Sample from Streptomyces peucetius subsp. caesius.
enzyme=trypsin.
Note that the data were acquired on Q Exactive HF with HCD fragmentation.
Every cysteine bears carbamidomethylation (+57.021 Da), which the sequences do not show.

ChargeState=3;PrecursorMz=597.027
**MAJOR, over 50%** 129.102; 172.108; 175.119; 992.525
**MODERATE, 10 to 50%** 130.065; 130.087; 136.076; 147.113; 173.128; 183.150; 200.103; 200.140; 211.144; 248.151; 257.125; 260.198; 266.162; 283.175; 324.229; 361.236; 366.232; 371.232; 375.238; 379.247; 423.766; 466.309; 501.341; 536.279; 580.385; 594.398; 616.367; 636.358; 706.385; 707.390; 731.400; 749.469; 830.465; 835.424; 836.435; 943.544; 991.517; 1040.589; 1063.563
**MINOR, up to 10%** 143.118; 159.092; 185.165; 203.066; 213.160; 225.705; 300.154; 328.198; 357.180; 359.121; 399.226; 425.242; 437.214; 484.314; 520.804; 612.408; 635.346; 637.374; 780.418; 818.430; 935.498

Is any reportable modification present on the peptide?
The answer is no.

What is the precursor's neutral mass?
Using (m/z − 1.00728) × 3, the mass is 1788.059 Da.

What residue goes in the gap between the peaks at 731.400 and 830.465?
With a residue mass of 99.068, valine (V) matches the gap of 99.065.

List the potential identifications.
HKIEKLPLVDDAGILK - 99%

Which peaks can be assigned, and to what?
y1-H2O = 129.102 | y8 = 830.465 | y5 = 501.341 | b6-H2O²⁺ = 366.232 | y1-NH3 = 130.087 | y1 = 147.113 | b6²⁺ = 375.238 | y9 = 943.544 | y2 = 260.198 | b2 = 266.162 | b2-H2O = 248.151 | b11-NH3²⁺ = 636.358 | y7 = 731.400 | b6 = 749.469 | b3-H2O = 361.236 | y6 = 616.367 | int. LPL = 324.229 | int. KIE = 371.232 | b7²⁺ = 423.766 | b3 = 379.247 | int. DDAG = 359.121 | y5-NH3 = 484.314 | y10²⁺ = 520.804 | int. PLVD = 425.242 | int. DAGI = 357.180

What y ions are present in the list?
y1, y2, y5, y6, y7, y8, y9 and y10.

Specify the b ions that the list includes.
b2, b3, b6 and b7.

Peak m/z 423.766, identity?
m/z 423.766 corresponds to b7²⁺, i.e. the first 7 residues (HKIEKLP), charge 2+.